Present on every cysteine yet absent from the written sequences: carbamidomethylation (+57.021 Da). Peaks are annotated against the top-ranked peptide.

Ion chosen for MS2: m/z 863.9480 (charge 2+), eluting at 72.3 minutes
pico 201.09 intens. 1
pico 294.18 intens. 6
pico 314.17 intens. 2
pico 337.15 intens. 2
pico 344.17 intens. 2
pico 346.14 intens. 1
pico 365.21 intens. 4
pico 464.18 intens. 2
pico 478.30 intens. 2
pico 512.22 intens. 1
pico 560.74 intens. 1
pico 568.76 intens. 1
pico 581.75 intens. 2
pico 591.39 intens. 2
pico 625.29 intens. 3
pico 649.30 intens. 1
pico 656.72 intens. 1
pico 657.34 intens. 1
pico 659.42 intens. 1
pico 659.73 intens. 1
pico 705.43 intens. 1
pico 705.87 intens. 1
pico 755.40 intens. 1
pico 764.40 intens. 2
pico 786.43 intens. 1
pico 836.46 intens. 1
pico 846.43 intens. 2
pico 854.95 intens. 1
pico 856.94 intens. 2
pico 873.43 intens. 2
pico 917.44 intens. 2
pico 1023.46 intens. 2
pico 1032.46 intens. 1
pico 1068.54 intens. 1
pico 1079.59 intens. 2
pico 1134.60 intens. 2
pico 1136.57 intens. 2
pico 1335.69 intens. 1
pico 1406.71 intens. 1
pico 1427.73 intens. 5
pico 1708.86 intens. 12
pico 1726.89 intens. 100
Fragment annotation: 1726.89 (parent), 294.18 (y2), 1427.73 (y12), 365.21 (y3), 625.29 (b11++), 478.30 (y4), 591.39 (y5), 1079.59 (y9), 657.34 (y11++), 854.95 (parent-H2O++), 755.40 (y13-NH3++), 836.46 (y7), 201.09 (b2), 568.76 (b10++), 705.87 (y12-NH3++), 705.43 (y6)
Interpretation: EAVNSFDKMNILAFK - 99%
Modifications: none | Formula: C78H123N19O23S | Error: +3.2 ppm | Bonds covered: 10 of 14 | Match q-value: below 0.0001 | Source protein: DUF4252 domain-containing protein (SAMN05444388_10378, A0A1M5KH81) | Residues: 61-75 | Neutral mass: 1725.881 Da | Residues whose order the peaks leave open: E1-A2, S5-F6, D7-K8, F14-K15

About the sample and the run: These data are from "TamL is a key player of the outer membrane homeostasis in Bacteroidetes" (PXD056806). The sample originates from Flavobacterium johnsoniae. Sample details: medium: CYE medium. Proteolysis was carried out with trypsin. MS used: timsTOF Pro.